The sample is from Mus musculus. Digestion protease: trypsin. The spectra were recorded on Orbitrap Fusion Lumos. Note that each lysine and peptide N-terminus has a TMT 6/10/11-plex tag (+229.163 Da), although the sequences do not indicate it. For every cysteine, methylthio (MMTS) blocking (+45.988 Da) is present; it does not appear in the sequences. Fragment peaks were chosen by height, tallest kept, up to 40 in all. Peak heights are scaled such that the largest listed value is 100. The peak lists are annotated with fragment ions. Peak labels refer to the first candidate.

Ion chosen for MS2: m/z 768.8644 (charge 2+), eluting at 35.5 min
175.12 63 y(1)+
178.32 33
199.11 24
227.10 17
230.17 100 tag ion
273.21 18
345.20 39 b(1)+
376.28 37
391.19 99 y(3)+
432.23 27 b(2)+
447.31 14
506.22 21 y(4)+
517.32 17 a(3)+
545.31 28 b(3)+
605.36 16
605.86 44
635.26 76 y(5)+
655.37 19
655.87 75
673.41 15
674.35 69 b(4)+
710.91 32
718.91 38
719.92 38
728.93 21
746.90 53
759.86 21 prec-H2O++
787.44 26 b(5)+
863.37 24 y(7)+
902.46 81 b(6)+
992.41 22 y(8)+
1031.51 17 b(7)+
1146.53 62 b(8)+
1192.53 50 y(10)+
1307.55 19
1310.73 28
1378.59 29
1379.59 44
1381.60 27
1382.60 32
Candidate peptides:
  DSIQ[Deamidated]LDEDSER [very high, 99%]
Modified residues: deamidation on Q4
Chemical formula: C59[13C]4H102N15[15N]O28
Calculated mass: 1535.7154 Da
Explained intensity: 56%
Protein: Cullin-associated NEDD8-dissociated protein 2 (Cand2, Q6ZQ73)
Protein positions: 37-47
Protein's organism: Mus musculus
Precursor neutral mass: 1535.714 Da